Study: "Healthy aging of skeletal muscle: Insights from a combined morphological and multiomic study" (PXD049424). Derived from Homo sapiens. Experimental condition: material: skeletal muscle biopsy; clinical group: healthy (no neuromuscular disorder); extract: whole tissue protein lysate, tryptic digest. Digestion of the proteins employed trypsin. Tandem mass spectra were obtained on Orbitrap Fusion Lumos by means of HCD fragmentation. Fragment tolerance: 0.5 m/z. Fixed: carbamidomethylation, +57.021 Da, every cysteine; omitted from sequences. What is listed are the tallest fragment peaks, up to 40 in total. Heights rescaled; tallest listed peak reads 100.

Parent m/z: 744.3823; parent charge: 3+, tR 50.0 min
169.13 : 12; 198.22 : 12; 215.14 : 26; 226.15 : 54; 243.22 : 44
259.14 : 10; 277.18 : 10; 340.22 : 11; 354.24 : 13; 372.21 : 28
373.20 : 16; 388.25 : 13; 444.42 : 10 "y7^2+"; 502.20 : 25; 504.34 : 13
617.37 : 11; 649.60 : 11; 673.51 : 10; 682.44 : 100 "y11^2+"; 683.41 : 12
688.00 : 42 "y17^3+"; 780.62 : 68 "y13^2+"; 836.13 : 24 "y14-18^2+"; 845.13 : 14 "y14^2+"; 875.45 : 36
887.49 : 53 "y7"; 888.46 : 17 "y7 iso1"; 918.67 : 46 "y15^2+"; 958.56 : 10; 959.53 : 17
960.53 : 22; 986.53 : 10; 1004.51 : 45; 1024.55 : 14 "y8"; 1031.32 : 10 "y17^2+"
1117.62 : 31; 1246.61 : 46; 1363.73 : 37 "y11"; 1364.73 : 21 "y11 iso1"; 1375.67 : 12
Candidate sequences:
* GLPQFEPVPLEHPHYEVSR	0.90
Modifications: none
Formula: C103H151N27O29
Mass error: +3.6 ppm
Share of listed intensity explained: 45%
Bond coverage: 7 of 18
Protein match: Ryanodine receptor 1 (RYR1, P21817)
Location: 1240-1258
Taxon: Homo sapiens
Precursor neutral mass: 2230.125 Da